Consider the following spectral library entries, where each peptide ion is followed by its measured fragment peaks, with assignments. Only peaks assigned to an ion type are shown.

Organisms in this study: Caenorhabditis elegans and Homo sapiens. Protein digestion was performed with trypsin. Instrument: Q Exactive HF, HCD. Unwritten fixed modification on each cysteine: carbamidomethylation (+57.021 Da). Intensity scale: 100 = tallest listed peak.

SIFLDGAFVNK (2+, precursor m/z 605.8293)
173.129 = 100 "a2"; 86.097 = 87 "immonium L/I"; 120.081 = 82 "immonium F"; 201.123 = 46 "b2"; 261.157 = 26 "y2"; 129.102 = 24 "y1-H2O"; 750.379 = 21 "y7"; 147.113 = 18 "y1"; 84.081 = 16 "immonium K-NH3"; 635.354 = 13 "y6";
244.094 = 12 "internal DGA"; 391.161 = 12 "internal DGAF"; 130.086 = 12 "y1-NH3"; 101.071 = 11 "internal GA-CO"; 360.225 = 10 "y3"; 507.293 = 8 "y4"; 1010.530 = 7 "y9"; 244.129 = 7 "y2-NH3"; 348.193 = 7 "b3"; 129.066 = 7 "internal GA";
276.136 = 6 "internal GAF"; 183.113 = 6 "b2-H2O"
Match probability: 0.99

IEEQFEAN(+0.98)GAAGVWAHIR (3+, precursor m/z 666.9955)
682.380 = 100 "y5"; 215.139 = 93 "a2"; 838.471 = 74 "y7"; 243.134 = 67 "b2"; 175.119 = 59 "y1"; 909.508 = 46 "y8"; 496.301 = 44 "y4"; 1152.593 = 39 "y11"; 277.118 = 37 "internal FE"; 425.263 = 33 "y3";
244.092 = 29 "internal AN(+0.98)G"; 258.109 = 28 "internal EQ"; 1037.571 = 27 "y10"; 240.098 = 27 "internal EQ-H2O"; 1223.629 = 24 "y12"; 322.186 = 22 "internal AHI"; 159.092 = 22 "immonium W"; 249.123 = 22 "internal FE-CO"
Match probability: 0.99